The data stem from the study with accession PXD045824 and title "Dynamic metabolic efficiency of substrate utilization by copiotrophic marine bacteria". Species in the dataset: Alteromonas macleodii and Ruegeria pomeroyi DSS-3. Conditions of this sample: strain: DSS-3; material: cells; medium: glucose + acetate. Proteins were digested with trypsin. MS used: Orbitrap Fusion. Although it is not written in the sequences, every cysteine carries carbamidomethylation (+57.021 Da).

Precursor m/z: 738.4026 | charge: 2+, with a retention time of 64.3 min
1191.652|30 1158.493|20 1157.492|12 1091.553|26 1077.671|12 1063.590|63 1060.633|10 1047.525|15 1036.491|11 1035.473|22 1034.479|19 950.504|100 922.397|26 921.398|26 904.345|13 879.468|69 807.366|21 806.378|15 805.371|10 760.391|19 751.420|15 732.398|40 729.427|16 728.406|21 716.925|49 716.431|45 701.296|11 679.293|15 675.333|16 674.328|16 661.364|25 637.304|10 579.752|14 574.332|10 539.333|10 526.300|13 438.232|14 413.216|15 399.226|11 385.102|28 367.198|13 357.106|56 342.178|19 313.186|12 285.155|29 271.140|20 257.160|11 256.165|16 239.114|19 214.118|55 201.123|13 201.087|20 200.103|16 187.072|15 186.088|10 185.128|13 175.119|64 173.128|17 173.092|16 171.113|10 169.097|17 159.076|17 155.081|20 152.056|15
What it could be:
  AAAAQLAFASAEAKR - 0.99
Mods: none | Molecular formula: C64H106N20O20 | Monoisotopic mass: 1474.7892 Da | Bonds covered: 9 of 14 | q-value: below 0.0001 | From protein: Gamma-glutamyl phosphate reductase (proA, Q5LRY6) | Protein's organism: Ruegeria pomeroyi | Neutral mass: 1474.791 Da
Fragment annotation:
175.119	y(1)+
574.332	y(5)+
661.364	y(6)+
732.398	y(7)+
879.468	y(8)+
950.504	y(9)+
1063.590	y(10)+
1191.652	y(11)+
214.118	b(3)+
285.155	b(4)+
413.216	b(5)+
526.300	b(6)+
257.160	a(4)+
271.140	AAQ internal
313.186	AQL internal
342.178	AAAQ internal